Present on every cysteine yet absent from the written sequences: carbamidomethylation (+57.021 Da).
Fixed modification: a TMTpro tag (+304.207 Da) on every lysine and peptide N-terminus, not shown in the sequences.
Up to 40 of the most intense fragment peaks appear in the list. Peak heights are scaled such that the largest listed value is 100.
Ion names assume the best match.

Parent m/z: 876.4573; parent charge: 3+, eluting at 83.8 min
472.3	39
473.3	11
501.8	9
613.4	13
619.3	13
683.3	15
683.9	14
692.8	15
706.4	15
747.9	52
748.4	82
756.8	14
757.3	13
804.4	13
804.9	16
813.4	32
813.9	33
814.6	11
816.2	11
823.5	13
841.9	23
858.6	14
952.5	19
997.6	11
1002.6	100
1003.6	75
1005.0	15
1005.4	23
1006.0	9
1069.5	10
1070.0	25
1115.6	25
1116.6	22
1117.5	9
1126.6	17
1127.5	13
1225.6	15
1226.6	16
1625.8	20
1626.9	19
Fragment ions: 472.3 (y4), 619.3 (y5 +F), 706.4 (y6 +S), 1002.6 (y9 +PAQ), 501.8 (y9²⁺), 1115.6 (y10 +L), 816.2 (y15²⁺), 997.6 (b6), 1126.6 (b7 +E), 1225.6 (b8 +V), 613.4 (b8²⁺), 756.8 (b11²⁺ +GTE), 1625.8 (b12 +L), 813.4 (b12²⁺), 1005.4 (b16²⁺), 683.3 (b10-H2O²⁺), 747.9 (b11-H2O²⁺), 804.4 (b12-H2O²⁺), 952.5 (b15-H2O²⁺), 1069.5 (b17-H2O²⁺), 692.8 (b10²⁺ or y13-H2O²⁺), 473.3 (y4 iso1), 1003.6 (y9 iso1), 1116.6 (y10 iso1), 1127.5 (b7 iso1), 1626.9 (b12 iso1)
Ranking: {"ISYDDVEVGTELPAQSFPVTR": "probable"}
Modified residues: only the fixed ones
Chemical formula: C111[13C]7H184N26[15N]2O39
Precursor error: +1.9 ppm
Explained intensity: 68%
Organism: Streptomyces formicae
Measured neutral mass: 2626.350 Da

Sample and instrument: The sample was prepared from Streptomyces formicae. For digestion, trypsin was used. Spectra from Orbitrap Eclipse, fragmentation method CID. MS2 resolution: low (0.5 m/z tolerance).